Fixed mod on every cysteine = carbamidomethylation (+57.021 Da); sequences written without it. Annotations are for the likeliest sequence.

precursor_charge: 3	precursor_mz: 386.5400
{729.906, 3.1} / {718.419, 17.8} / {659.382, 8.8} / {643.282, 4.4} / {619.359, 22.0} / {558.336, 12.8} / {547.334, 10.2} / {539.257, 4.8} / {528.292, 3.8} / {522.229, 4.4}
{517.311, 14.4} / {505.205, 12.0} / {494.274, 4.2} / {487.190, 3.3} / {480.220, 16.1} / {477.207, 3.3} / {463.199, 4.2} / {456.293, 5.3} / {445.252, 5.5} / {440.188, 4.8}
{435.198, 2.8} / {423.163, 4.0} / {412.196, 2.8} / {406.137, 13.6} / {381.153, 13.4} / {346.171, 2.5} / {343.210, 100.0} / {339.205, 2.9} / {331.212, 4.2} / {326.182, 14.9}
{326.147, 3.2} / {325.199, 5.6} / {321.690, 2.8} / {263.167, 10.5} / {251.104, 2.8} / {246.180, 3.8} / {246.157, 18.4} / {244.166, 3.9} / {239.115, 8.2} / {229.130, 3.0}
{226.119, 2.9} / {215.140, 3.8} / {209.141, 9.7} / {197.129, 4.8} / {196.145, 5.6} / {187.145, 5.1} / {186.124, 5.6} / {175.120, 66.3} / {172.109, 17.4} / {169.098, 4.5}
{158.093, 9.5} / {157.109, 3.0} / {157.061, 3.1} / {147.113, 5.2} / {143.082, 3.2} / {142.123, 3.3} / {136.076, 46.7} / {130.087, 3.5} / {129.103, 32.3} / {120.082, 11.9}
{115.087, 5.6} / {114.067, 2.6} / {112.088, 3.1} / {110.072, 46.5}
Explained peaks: y1 175.120, y2 246.157, y3 343.210, y3++ 172.109, y4 456.293, y5 619.359, y6 718.419, b4 440.188, b5 539.257, y1-H2O 157.109, y1-NH3 158.093, y2-NH3 229.130, y3-H2O 325.199, y3-NH3 326.182, b4-NH3 423.163, b5-NH3 522.229, a4 412.196, int. PA 169.098, int. TH 239.115, int. STH 326.147, Imm-H 110.072, Imm-R-NH3 112.088, Imm-Y 136.076
Candidate sequences:
#1 NSTHVYIPAR	99%
Mods: none; Matched intensity: 60%; Bond coverage: 6 of 9; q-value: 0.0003; Measured neutral mass: 1156.598 Da; Order not shown by the fragments: N1-H4

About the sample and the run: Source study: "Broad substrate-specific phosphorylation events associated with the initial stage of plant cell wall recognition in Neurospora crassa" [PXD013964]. Sample: Neurospora crassa. Sample conditions: strain: FGSC 2489; genotype: wild type; medium: Vogel's salts, pre-grown on 2% sucrose; treatment: cellobiose; dose: 0.5%; time: 2 minute. The peptides come from proteins digested with trypsin. The mass spectrometer used for acquisition was Q Exactive.